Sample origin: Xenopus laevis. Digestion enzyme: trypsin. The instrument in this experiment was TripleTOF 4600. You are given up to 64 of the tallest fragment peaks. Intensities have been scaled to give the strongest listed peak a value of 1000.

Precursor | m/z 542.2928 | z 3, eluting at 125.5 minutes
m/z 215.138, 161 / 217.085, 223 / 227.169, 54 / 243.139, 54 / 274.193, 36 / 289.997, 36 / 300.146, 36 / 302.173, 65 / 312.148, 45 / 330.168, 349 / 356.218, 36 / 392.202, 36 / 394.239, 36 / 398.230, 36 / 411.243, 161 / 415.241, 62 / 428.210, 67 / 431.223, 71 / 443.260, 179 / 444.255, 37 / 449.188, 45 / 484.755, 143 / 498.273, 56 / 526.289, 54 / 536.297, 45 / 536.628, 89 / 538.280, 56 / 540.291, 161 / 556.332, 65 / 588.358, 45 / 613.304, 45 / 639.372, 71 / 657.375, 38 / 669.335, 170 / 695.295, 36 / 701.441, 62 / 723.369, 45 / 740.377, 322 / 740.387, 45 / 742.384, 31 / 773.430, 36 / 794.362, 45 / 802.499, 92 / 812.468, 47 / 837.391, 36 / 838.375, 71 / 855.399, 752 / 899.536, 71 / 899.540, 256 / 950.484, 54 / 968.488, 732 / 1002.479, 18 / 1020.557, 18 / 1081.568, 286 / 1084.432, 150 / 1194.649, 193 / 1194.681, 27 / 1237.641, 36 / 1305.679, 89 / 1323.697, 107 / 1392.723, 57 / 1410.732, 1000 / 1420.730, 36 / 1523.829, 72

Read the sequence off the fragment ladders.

Neutral precursor mass: 1623.857 Da, from m/z 542.2928 at charge 3+.

y series read C-terminus first; origin at water plus a proton (19.018):
y? 411.243: +392.225 = residues not identified by this step
y? 540.291: +129.048 = E
y? 669.335: +129.044 = E
y? 740.377: +71.042 = A
y? 855.399: +115.022 = D
y? 968.488: +113.089 = L/I
y? 1081.568: +113.080 = L/I
y? 1194.649: +113.081 = L/I
y? 1323.697: +129.048 = E
y? 1410.732: +87.035 = S
y? 1523.829: +113.097 = L/I
End of the y ladder to MH+: 101.03 = T

Reading the b ions from the N-terminus, with a proton (1.007) as the start:
b2 215.138: +214.131 = possibly L/I + T (order not shown)
b3 302.173: +87.035 = S
b? 657.375: +355.202 = residues not identified by this step

Reading, N- to C-terminus: TLSELLLDAEE(392.225 Da) (unresolved stretches are given as masses). Each L may be isoleucine.

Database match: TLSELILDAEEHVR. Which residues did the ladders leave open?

392.225 Da is HVR, whose residues add up to 392.228.
Its calculated mass is 1623.847 Da, and the precursor gives 1623.857.

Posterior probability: 99%
Interpreted peaks:
215.138 → b2
302.173 → b3
330.168 → int. LSE
356.218 → int. ELI
411.243 → y3
428.210 → y7^2
526.289 → b5-H2O
540.291 → y4
639.372 → b6-H2O
657.375 → b6
669.335 → y5
740.377 → y6
837.391 → y7-H2O
838.375 → y7-NH3
855.399 → y7
950.484 → y8-H2O
968.488 → y8
1081.568 → y9
1194.649 → y10
1305.679 → y11-H2O
1323.697 → y11
1392.723 → y12-H2O
1410.732 → y12
1523.829 → y13